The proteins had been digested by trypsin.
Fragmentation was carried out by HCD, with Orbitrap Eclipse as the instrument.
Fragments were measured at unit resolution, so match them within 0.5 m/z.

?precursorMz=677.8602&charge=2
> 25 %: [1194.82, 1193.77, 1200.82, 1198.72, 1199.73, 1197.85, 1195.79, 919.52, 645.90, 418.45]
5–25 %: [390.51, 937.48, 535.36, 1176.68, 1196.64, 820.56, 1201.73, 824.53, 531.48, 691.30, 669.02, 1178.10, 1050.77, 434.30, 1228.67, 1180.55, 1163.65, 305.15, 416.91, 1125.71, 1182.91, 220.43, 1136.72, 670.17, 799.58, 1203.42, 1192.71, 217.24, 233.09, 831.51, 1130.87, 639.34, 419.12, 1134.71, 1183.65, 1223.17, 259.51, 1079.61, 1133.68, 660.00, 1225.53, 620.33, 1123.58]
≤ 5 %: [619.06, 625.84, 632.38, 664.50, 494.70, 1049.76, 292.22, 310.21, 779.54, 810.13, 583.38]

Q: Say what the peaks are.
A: y4 = 535.36; y5 = 664.50; y6 = 824.53; y7 = 937.48; b1 = 418.45; b2 = 531.48; b4 = 820.56; b6 = 1079.61; b7 = 1180.55; a1 = 390.51; b5 or y7-H2O = 919.52; p-H2O^2 = 669.02

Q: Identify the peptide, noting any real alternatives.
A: [+304.2071]-LLC[+57.0215]EVC[+57.0215]TR [0.99]

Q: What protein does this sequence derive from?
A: Ubiquitin carboxyl-terminal hydrolase 16 (USP16, Q9Y5T5), residues 652 to 659.

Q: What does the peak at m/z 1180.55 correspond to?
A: The ion at m/z 1180.55 is b7, corresponding to the first 7 residues (LLCEVCT), charge 1+.

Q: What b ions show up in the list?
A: b1, b2, b4, b6 and b7.

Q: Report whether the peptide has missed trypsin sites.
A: Count: 0.